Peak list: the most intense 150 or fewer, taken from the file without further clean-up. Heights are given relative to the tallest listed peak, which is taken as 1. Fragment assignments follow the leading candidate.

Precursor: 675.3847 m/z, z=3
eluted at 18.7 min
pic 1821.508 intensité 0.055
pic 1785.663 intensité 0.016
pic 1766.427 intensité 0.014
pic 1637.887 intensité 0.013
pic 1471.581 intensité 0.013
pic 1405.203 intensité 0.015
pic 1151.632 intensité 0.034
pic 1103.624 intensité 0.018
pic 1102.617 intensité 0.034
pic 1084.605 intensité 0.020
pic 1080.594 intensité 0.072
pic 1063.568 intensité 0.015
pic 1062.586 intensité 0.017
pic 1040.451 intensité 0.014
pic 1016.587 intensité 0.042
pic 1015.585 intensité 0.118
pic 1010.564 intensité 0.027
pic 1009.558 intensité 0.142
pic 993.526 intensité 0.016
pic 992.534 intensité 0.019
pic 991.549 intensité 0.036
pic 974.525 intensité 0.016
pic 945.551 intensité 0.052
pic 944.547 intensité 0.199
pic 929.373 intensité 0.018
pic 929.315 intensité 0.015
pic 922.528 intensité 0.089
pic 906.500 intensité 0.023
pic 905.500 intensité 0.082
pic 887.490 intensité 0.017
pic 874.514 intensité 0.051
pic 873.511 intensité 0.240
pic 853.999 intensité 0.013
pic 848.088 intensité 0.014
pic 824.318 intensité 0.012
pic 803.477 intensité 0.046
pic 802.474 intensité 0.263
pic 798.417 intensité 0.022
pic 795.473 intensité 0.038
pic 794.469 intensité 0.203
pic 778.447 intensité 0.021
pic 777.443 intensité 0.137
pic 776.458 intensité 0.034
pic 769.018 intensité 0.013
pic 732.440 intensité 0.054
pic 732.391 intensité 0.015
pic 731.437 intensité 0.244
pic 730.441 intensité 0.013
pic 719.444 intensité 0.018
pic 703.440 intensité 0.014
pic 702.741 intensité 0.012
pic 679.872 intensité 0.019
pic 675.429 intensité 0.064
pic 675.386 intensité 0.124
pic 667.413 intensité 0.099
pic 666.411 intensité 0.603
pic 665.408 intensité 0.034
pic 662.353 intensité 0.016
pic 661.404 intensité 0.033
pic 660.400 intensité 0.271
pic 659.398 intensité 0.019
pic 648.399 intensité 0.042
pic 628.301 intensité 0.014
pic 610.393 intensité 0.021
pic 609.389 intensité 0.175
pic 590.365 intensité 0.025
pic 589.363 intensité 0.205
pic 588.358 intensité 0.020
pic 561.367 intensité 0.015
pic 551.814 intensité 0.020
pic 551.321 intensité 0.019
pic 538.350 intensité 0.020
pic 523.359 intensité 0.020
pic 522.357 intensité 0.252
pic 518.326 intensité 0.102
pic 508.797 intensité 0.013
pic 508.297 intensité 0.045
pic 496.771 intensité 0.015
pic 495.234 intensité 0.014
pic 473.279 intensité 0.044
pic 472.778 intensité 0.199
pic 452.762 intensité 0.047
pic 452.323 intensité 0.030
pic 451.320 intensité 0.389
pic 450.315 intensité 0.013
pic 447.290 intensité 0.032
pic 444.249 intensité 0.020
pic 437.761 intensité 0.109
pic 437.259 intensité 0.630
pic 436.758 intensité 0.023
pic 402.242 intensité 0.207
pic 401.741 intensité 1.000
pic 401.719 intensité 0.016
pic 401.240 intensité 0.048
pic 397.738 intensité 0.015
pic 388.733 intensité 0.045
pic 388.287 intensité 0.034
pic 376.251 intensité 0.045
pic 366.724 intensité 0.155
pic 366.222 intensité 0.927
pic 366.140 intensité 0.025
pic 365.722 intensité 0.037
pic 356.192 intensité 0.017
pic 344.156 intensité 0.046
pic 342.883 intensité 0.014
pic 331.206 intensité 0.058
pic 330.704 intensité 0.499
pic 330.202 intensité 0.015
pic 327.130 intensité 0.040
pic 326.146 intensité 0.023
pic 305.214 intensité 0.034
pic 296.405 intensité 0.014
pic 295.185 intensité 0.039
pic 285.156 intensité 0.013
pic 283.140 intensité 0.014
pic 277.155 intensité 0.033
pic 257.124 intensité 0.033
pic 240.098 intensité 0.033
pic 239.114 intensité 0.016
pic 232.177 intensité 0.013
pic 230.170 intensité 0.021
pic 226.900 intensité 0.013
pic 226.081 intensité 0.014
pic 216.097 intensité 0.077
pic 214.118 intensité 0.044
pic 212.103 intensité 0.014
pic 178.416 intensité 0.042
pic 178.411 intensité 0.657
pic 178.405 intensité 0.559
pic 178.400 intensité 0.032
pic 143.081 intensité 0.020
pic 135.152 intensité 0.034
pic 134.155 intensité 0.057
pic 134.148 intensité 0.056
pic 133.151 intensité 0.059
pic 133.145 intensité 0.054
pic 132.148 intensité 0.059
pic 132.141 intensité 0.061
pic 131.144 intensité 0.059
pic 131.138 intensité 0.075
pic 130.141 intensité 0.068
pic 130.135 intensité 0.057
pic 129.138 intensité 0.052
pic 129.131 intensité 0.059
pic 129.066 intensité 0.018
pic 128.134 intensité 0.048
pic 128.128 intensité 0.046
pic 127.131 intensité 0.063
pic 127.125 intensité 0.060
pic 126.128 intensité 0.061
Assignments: 451.320 = y1+ +K[TMTpro]; 522.357 = y2+ +A; 609.389 = y3+ +S; 666.411 = y4+ +G; 794.469 = y5+ +Q; 397.738 = y5++; 922.528 = y6+ +Q; 1009.558 = y7+ +S; 1080.594 = y8+ +A; 1151.632 = y9+ +A; 376.251 = b1+ +[TMTpro]-A; 447.290 = b2+ +A; 518.326 = b3+ +A; 589.363 = b4+ +A; 660.400 = b5+ +A; 731.437 = b6+ +A; 802.474 = b7+ +A; 873.511 = b8+ +A; 944.547 = b9+ +A; 1015.585 = b10+ +A; 1102.617 = b11+ +S; 648.399 = y4-H2O+; 776.458 = y5-H2O+; 777.443 = y5-NH3+; 388.733 = y5-H2O++; 905.500 = y6-NH3+; 452.762 = y6-H2O++; 991.549 = y7-H2O+; 992.534 = y7-NH3+; 496.771 = y7-NH3++; 1062.586 = y8-H2O+; 1063.568 = y8-NH3+; 1084.605 = b11-H2O+; 561.367 = a4+; 703.440 = a6+; 675.386 = precursor+++; 143.081 = int. AA; 214.118 = int. AAA; 216.097 = int. SQ; 257.124 = int. QQ; 285.156 = int. AAAA; 326.146 = int. SQQ-H2O; 344.156 = int. SQQ; 305.214 = tag ion; 126.128 = tag reporter; 127.125 = tag reporter; 127.131 = tag reporter; 128.128 = tag reporter; 128.134 = tag reporter; 129.131 = tag reporter; 129.138 = tag reporter; 130.135 = tag reporter; 130.141 = tag reporter; 131.138 = tag reporter; 131.144 = tag reporter; 132.141 = tag reporter; 132.148 = tag reporter; 133.145 = tag reporter; 133.151 = tag reporter; 134.148 = tag reporter; 134.155 = tag reporter; 135.152 = tag reporter; 452.323 = y1+ M+1; 523.359 = y2+ M+1; 590.365 = b4+ M+1; 610.393 = y3+ M+1; 661.404 = b5+ M+1; 667.413 = y4+ M+1; 732.440 = b6+ M+1; 778.447 = y5-NH3+ M+1; 795.473 = y5+ M+1; 803.477 = b7+ M+1; 874.514 = b8+ M+1; 906.500 = y6-NH3+ M+1; 945.551 = b9+ M+1; 1010.564 = y7+ M+1; 1016.587 = b10+ M+1; 1103.624 = b11+ M+1
Proposed peptide: [TMTpro]-AAAAAAAAAASQQGSAK[TMTpro]
Confidence: 99%
Modified residues: a TMTpro tag on the N-terminus and a TMTpro tag on K17; Calculated mass: 2023.1307 Da; Error: +0.8 ppm; Matched intensity: 50%; Taxon: Homo sapiens; Neutral mass: 2023.132 Da; Termini: one end was not made by the enzyme; Order taken from the database: none

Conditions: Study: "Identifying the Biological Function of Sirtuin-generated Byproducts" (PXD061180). Species sampled: Homo sapiens. Proteins were subjected to digestion with trypsin. Instrument = Orbitrap Fusion Lumos; fragmentation = HCD.